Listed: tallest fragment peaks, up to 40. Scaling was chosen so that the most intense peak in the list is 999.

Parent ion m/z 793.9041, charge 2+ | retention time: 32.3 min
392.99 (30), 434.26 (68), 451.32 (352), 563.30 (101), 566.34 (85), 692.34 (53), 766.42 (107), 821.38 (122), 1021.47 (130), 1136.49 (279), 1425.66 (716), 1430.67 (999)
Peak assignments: y1 +K[TMTpro] at 451.32, y2 +D at 566.34, y4 +AE at 766.42, b1 +[TMTpro]-E at 434.26, b2 +E at 563.30, b3 +E at 692.34, b4 +E at 821.38, b6 +AE at 1021.47, b7 +D at 1136.49
Proposed peptide: [TMTpro]-EEEEAEDK[TMTpro] (99%)
Modified residues: a TMTpro tag on the N-terminus and a TMTpro tag on K8; Chemical formula: C54[13C]14H109N11[15N]4O27; Precursor mass error: -2.0 ppm; Share of listed intensity explained: 43%; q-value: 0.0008; Protein: Calreticulin (CALR, P27797); Location: 378-385; Precursor neutral mass: 1585.794 Da; Order taken from the database: A5-E6

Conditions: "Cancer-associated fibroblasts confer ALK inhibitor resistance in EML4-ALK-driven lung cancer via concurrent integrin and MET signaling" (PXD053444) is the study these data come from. Organism of origin: Homo sapiens. Proteolysis: trypsin. Recorded on Q Exactive.